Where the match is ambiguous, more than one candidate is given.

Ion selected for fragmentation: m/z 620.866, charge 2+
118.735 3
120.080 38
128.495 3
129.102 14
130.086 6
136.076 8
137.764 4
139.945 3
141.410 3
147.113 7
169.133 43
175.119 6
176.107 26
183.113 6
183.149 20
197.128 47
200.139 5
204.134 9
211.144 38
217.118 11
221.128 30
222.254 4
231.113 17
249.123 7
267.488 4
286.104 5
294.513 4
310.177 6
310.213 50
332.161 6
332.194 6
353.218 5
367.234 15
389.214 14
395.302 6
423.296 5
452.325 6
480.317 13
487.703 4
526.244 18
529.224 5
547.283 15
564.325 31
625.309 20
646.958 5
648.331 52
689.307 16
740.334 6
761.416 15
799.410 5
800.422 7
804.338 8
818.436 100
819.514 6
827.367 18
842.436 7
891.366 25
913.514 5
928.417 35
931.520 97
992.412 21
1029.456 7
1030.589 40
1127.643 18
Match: IPVLGITGTGGAGK, confident, 99%
Elemental formula: C55H97N15O17
Calculated mass: 1239.7187 Da
Matched intensity: 62%
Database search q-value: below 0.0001
Taxon: Flavobacterium johnsoniae
Explained peaks:
mz,ion
147.113,y1
204.134,y2
332.194,y4
389.214,y5
547.283,y7
648.331,y8
761.416,y9
818.436,y10
931.520,y11
1030.589,y12
1127.643,y13
564.325,y13(2+)
211.144,b2
310.213,b3
423.296,b4
480.317,b5
129.102,y1-H2O
130.086,y1-NH3
800.422,y10-H2O
913.514,y11-H2O
183.149,a2
395.302,a4
452.325,a5
169.133,int(PV-CO)
197.128,int(PV)
367.234,int(PVLG)

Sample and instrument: Taxon: Flavobacterium johnsoniae UW101. The study characterises the O-glycoproteome of the gliding Bacteroidota bacterium Flavobacterium johnsoniae, identifying glycosylation sites and the major glycan structure. Cells were fractionated into membrane (cell envelope), soluble and culture fluid fractions. Each fraction was separated by SDS-PAGE into 12 bands and analysed. The digesting enzyme was trypsin. Which instrument? Orbitrap Fusion Lumos.